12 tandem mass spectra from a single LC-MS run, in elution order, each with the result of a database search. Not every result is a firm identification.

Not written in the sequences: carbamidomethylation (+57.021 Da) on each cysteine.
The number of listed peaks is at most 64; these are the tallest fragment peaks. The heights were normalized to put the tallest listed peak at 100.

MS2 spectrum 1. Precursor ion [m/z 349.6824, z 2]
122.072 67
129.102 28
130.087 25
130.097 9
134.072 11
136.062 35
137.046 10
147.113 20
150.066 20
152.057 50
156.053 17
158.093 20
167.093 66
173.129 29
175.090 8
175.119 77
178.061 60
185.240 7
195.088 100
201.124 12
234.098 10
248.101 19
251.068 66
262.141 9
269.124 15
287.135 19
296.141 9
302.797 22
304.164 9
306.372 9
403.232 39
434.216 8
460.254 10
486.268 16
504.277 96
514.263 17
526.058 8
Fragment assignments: nothing assigned
What it could be: no reliable match

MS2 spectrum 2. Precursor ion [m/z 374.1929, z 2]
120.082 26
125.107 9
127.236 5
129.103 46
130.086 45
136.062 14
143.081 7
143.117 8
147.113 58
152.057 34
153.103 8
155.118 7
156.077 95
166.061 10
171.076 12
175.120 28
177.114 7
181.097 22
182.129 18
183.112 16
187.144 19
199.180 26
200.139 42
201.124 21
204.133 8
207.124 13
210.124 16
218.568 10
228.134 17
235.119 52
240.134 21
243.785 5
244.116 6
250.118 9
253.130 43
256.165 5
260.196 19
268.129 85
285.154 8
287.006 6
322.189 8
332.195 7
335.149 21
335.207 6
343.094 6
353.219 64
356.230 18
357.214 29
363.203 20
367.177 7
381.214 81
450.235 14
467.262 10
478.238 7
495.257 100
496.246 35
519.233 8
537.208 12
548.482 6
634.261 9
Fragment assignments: nothing assigned
What it could be: no confident match

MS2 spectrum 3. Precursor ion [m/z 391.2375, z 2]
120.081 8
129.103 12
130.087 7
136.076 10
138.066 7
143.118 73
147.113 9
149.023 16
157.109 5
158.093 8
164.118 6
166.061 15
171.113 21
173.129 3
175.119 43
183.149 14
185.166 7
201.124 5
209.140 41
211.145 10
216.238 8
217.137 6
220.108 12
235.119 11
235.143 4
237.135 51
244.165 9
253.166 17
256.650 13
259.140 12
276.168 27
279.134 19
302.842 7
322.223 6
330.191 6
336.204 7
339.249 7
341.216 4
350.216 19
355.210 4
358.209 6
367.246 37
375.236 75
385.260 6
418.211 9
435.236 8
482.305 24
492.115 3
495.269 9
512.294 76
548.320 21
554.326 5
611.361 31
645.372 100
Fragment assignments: 175.12 = y1, 276.17 = y2, 375.24 = y3, 512.29 = y4, 256.65 = y4²⁺, 611.36 = y5, 171.11 = b2, 157.11 = y1-H2O, 158.09 = y1-NH3, 259.14 = y2-NH3, 358.21 = y3-NH3, 495.27 = y4-NH3, 143.12 = a2, 173.13 = VT-CO internal, 201.12 = VT internal, 209.14 = VH-CO internal, 237.14 = VH internal, 336.20 = VHV internal, 350.22 = LVH internal
What it could be:
- GLVHVTR [fair]

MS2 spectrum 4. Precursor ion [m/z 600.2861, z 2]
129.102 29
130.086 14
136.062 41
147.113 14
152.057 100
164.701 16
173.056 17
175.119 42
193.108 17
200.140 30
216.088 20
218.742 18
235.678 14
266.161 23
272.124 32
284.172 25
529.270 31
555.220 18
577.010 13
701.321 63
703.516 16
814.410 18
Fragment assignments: nothing assigned
What it could be: unidentified

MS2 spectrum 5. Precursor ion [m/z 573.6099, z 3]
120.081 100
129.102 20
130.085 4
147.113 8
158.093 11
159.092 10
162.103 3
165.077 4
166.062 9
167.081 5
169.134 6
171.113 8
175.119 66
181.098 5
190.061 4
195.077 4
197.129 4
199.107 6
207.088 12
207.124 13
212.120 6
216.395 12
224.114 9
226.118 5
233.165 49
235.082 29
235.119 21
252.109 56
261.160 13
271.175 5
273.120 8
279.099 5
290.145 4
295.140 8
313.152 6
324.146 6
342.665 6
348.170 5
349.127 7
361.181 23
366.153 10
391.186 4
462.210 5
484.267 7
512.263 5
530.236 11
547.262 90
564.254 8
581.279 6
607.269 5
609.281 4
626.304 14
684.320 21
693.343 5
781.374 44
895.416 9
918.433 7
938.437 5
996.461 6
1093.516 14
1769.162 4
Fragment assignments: nothing assigned
What it could be: no reliable match

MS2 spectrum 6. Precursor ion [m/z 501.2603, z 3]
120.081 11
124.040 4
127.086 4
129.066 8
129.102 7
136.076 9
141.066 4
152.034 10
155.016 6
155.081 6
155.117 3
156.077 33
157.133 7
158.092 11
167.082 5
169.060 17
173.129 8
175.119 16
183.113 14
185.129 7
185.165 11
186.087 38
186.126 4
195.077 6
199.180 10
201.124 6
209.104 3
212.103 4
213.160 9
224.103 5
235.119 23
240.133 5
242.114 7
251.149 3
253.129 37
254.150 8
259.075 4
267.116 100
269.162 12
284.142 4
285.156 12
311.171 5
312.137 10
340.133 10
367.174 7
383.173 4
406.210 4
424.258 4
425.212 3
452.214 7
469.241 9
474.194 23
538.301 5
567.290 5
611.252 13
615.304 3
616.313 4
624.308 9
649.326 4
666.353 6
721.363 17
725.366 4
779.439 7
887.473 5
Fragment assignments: nothing assigned
What it could be: unidentified

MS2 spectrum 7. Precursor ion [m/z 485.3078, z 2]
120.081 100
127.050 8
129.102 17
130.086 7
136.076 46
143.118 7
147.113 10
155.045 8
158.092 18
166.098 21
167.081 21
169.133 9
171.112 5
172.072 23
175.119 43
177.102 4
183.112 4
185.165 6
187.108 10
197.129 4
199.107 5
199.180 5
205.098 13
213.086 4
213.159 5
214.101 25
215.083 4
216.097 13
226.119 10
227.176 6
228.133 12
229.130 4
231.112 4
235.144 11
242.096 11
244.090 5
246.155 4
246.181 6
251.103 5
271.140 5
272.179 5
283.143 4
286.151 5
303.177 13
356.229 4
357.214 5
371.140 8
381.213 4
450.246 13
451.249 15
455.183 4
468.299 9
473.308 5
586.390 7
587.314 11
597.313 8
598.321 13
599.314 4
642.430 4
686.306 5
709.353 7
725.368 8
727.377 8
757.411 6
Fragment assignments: nothing assigned
What it could be: no reliable match

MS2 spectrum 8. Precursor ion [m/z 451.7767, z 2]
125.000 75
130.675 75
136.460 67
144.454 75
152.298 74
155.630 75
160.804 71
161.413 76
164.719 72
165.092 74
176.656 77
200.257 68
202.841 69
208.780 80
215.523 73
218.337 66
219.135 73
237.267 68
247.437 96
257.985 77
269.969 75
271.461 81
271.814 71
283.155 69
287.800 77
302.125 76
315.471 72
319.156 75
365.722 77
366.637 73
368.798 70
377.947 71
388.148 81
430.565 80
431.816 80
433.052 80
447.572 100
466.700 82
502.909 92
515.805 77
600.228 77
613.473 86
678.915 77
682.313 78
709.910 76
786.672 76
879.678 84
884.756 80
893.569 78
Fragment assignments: nothing assigned
What it could be: unidentified

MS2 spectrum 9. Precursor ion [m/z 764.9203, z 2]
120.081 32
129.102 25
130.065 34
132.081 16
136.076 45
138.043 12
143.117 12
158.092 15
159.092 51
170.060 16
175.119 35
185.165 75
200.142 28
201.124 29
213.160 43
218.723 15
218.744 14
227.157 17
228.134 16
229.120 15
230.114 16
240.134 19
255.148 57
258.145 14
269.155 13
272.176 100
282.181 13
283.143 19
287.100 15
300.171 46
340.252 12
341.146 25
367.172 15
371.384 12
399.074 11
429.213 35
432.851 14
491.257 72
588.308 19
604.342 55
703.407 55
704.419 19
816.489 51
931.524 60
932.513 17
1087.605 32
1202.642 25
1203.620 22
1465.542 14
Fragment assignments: nothing assigned
What it could be: none found

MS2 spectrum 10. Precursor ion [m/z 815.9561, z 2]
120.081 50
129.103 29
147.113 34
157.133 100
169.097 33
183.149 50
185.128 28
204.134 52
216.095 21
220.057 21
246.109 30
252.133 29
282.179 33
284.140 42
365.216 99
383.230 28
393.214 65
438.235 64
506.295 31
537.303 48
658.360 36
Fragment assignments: nothing assigned
What it could be: unassigned

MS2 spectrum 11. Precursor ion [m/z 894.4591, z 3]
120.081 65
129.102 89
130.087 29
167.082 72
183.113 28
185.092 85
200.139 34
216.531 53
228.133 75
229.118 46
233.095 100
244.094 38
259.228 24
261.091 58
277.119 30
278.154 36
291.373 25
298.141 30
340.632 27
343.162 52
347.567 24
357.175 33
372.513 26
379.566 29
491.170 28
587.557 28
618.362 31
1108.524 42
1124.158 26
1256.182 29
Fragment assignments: nothing assigned
What it could be: not identified

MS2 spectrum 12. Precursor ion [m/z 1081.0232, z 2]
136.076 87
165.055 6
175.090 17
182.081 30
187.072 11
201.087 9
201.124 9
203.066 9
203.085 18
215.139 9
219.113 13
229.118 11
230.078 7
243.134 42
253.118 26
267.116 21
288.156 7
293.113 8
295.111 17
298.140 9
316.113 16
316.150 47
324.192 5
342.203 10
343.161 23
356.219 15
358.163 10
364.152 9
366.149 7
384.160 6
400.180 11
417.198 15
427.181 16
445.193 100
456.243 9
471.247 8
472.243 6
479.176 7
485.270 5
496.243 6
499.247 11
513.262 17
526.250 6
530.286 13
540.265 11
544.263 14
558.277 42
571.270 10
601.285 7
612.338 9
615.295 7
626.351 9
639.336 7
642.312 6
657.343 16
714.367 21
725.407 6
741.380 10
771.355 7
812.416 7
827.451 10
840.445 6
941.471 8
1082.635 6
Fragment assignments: nothing assigned
What it could be: unidentified

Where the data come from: The study covers Candida albicans and Proteus mirabilis HI4320. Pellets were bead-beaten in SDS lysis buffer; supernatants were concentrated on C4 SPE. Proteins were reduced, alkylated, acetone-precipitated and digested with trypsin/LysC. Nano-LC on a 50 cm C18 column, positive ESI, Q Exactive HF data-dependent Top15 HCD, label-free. Sample conditions: strain: HI4320; medium: KBM cell culture medium; treatment: none (unconditioned medium); time: 5 h. The digestion used trypsin. The data come from Q Exactive HF.